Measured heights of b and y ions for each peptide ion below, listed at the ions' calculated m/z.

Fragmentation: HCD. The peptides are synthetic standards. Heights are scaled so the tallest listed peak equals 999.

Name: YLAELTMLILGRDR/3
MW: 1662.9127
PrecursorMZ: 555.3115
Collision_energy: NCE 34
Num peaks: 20
175.119 71 y1
277.155 109 b2
290.146 7 y2
308.680 4 y5²⁺
348.192 17 b3
365.222 4 y6²⁺
421.764 8 y7²⁺
477.234 5 b4
487.284 22 y8²⁺
503.268 8 y4
537.808 78 y9²⁺
594.350 136 y10²⁺
616.353 13 y5
658.871 176 y11²⁺
694.390 999 y12²⁺
729.437 10 y6
750.932 167 y13²⁺
842.521 7 y7
973.561 4 y8
1074.609 3 y9

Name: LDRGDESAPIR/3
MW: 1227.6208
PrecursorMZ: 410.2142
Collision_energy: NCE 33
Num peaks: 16
175.119 329 y1
193.132 272 y3²⁺
229.118 25 b2
279.138 18 b5²⁺
288.203 149 y2
385.256 999 y3
387.175 25 b7²⁺
456.293 150 y4
500.762 43 y9²⁺
543.325 161 y5
557.268 155 b5
558.276 193 y10²⁺
686.310 164 b6
773.342 204 b7
787.394 20 y7
844.380 52 b8

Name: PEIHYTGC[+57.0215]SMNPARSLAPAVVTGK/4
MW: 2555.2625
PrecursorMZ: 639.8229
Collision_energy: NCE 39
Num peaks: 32
147.113 437 y1
204.134 738 y2
227.103 478 b2
239.126 34 b4²⁺
305.182 999 y3
320.658 55 b5²⁺
336.208 180 y7²⁺
340.187 210 b3
371.182 96 b6²⁺
399.693 107 b7²⁺
404.250 359 y4
460.937 25 y14³⁺
477.246 504 b4
479.708 69 b8²⁺
503.319 117 y5
523.224 47 b9²⁺
567.921 20 b15³⁺
574.356 136 y6
633.880 180 y13²⁺
640.309 240 b5
671.409 195 y7
690.902 146 y14²⁺
741.357 70 b6
756.422 29 y15²⁺
798.378 99 b7
799.938 37 y16²⁺
851.377 32 b15²⁺
907.919 36 b16²⁺
908.464 51 y18²⁺
943.438 79 b17²⁺
958.409 60 b8
1045.441 67 b9

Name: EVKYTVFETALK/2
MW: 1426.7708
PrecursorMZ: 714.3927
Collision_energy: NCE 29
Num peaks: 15
147.113 283 y1
260.197 154 y2
331.234 74 y3
432.282 139 y4
520.277 177 b4
561.324 110 y5
600.337 718 y10²⁺
621.324 76 b5
649.871 149 y11²⁺
708.393 438 y6
807.461 253 y7
908.509 804 y8
1071.572 999 y9
1168.589 86 b10
1199.667 179 y10

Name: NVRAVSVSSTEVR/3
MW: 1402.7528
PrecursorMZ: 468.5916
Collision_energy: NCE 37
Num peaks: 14
175.119 999 y1
214.119 60 b2
274.187 514 y2
370.220 109 b3
403.230 235 y3
504.278 273 y4
540.325 166 b5
591.310 423 y5
595.828 491 y11²⁺
615.328 80 b12²⁺
627.357 677 b6
678.342 777 y6
726.426 185 b7
777.410 109 y7

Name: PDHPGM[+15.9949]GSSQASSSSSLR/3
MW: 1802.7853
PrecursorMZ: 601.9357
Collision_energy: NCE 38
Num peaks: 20
175.119 263 y1
213.087 71 b2
326.131 87 b6²⁺
350.146 331 b3
354.642 62 b7²⁺
375.235 84 y3
398.158 129 b8²⁺
441.674 68 b9²⁺
462.267 239 y4
504.220 65 b5
505.703 104 b10²⁺
549.299 456 y5
636.331 718 y6
651.255 86 b6
708.277 85 b7
723.363 999 y7
794.400 704 y8
882.341 67 b9
1009.491 76 y10
1010.400 83 b10

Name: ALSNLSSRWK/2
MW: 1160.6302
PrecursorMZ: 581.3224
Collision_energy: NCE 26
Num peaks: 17
147.113 148 y1
185.128 278 b2
272.160 95 b3
333.192 71 y2
386.203 117 b4
388.724 24 y6²⁺
445.746 131 y7²⁺
489.262 999 y8²⁺
499.287 112 b5
545.804 223 y9²⁺
576.325 128 y4
663.357 702 y5
776.441 231 y6
829.453 171 b8
890.484 213 y7
977.516 580 y8
1015.532 100 b9